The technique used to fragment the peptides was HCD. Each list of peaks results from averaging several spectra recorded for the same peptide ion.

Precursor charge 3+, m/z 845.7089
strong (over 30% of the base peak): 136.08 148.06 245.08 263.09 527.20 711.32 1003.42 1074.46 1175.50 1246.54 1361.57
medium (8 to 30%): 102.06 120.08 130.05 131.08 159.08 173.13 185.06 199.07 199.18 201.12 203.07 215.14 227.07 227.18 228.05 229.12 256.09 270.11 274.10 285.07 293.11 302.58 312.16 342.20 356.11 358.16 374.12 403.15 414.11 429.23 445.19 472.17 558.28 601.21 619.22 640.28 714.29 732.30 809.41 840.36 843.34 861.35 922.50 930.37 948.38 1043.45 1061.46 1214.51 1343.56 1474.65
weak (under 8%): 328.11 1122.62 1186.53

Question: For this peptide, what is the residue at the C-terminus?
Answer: Residue: glutamate (E).

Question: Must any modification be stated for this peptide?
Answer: Yes. Reportable: a sodium ion in place of a proton on E21.

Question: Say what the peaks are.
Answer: y1 +E 148.06, y2 +D 263.09, y3 +E[Cation:Na] 414.11, y4 +L 527.20, y5 +L 640.28, y6 +A 711.32, y7 +E 840.36, y8 +Y 1003.42, y9 +A 1074.46, y10 +T 1175.50, y11 +A 1246.54, y12 +D 1361.57, y13 +L 1474.65, b2 +AS 159.08, b3 +D 274.10, b4 +E 403.15, b6 +SE 619.22, b7 +L 732.30, b8 +E 861.35, b9 +S 948.38, b10 +L 1061.46, y1-H2O 130.05, y2-H2O 245.08, y12-H2O 1343.56, b3-H2O 256.09, b5-H2O 472.17, b6-H2O 601.21, b7-H2O 714.29, b8-H2O 843.34, b9-H2O 930.37, b10-H2O 1043.45, a2 131.08, int. SL-CO 173.13, int. SD-H2O 185.06, int. LL-CO 199.18, int. SL 201.12, int. SD 203.07, int. LL 227.18, int. LD 229.12, int. YE 293.11, int. LLD 342.20, int. SLLD 429.23, imm E 102.06, imm Y 136.08

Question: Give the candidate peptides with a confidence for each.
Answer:
1. ASDESELESLLDATAYEALLEDE and a sodium ion in place of a proton (+21.982 Da), position not fixed by the fragments [very strong]